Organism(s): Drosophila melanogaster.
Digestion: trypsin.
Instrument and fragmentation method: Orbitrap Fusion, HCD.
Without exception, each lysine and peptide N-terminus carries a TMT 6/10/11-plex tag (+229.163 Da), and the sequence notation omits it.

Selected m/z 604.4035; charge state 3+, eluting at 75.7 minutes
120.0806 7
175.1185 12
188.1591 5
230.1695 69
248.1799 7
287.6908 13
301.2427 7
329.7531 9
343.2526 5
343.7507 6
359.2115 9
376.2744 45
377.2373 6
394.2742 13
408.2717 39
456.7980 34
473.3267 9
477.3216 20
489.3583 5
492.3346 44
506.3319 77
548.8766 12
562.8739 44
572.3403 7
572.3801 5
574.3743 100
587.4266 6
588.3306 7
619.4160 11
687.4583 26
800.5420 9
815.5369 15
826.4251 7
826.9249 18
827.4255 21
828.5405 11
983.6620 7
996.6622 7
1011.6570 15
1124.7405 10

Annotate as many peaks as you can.
ion	m/z
y3	574.3743
b5^2	506.3319
intact tag	230.1695
y1	376.2744
b6^2	562.8739
b3^2	408.2717
b4^2	456.7980
y4	687.4583
y2	477.3216
b5	1011.6570
b3	815.5369
y3^2	287.6908
b7^2	619.4160
b6	1124.7405
y5	800.5420
a5	983.6620
y7	996.6622
b2^2	343.7507
b1	587.4266

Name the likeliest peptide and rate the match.
KVEPVILPTK (0.99)

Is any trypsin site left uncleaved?
n = 1; after K1.

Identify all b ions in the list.
b1, b2, b3, b4, b5, b6 and b7.

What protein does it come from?
Mitochondrial ribosomal protein S34 (mRpS34, Q9VV39), residues 113 to 122.